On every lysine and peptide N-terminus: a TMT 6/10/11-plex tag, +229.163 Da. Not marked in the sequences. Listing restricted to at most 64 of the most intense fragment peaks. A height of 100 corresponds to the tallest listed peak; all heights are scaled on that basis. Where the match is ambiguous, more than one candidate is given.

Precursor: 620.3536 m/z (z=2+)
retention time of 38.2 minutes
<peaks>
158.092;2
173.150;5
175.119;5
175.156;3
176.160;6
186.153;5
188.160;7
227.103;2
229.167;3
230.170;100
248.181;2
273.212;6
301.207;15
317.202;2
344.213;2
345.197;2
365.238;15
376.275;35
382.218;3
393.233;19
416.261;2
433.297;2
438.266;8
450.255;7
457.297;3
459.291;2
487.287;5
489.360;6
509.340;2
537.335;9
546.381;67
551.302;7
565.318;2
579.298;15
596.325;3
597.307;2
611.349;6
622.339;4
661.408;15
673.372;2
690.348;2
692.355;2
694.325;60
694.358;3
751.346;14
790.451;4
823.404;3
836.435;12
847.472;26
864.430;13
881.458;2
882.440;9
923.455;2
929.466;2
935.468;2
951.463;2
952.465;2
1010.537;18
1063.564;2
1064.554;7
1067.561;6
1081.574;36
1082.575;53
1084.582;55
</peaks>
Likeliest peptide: YGEDGLK, 0.99
Theoretical neutral mass: 1238.6912 Da
Matched intensity: 57%
Bond coverage: 6 of 6
Precursor neutral mass: 1238.693 Da
Peak annotations:
<peaks>
158.092;2 unknown
173.150;5 unknown
175.119;5 unknown
175.156;3 unknown
176.160;6 unknown
186.153;5 unknown
188.160;7 unknown
227.103;2 unknown
229.167;3 unknown
230.170;100 whole tag
248.181;2 unknown
273.212;6 unknown
301.207;15 unknown
317.202;2 unknown
344.213;2 unknown
345.197;2 unknown
365.238;15 a1+
376.275;35 y1+
382.218;3 unknown
393.233;19 b1+
416.261;2 unknown
433.297;2 unknown
438.266;8 unknown
450.255;7 b2+
457.297;3 unknown
459.291;2 unknown
487.287;5 unknown
489.360;6 y2+
509.340;2 unknown
537.335;9 unknown
546.381;67 y3+
551.302;7 a3+
565.318;2 unknown
579.298;15 b3+
596.325;3 unknown
597.307;2 unknown
611.349;6 precursor-H2O++
622.339;4 unknown
661.408;15 y4+
673.372;2 unknown
690.348;2 unknown
692.355;2 unknown
694.325;60 b4+
694.358;3 unknown
751.346;14 b5+
790.451;4 y5+
823.404;3 unknown
836.435;12 a6+
847.472;26 y6+
864.430;13 b6+
881.458;2 unknown
882.440;9 unknown
923.455;2 unknown
929.466;2 unknown
935.468;2 unknown
951.463;2 unknown
952.465;2 unknown
1010.537;18 unknown
1063.564;2 unknown
1064.554;7 unknown
1067.561;6 unknown
1081.574;36 unknown
1082.575;53 unknown
1084.582;55 unknown
</peaks>
Likely interfering peptide: SFTEEQLR (2+), giving y1+ 175.119, y3+ 416.261, b3+ 565.318, b4+ 694.358, b5+ 823.404, b6+ 951.463

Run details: Material from Drosophila melanogaster was analysed. Sample conditions: run type: fraction series; strain: w1118; material: thorax (skeletal muscle), male; mixed conditions: age 1 week and 8 weeks; fraction: 9. The digest was prepared with trypsin. Mass spectrometer: Orbitrap Fusion. Fragmentation method: HCD.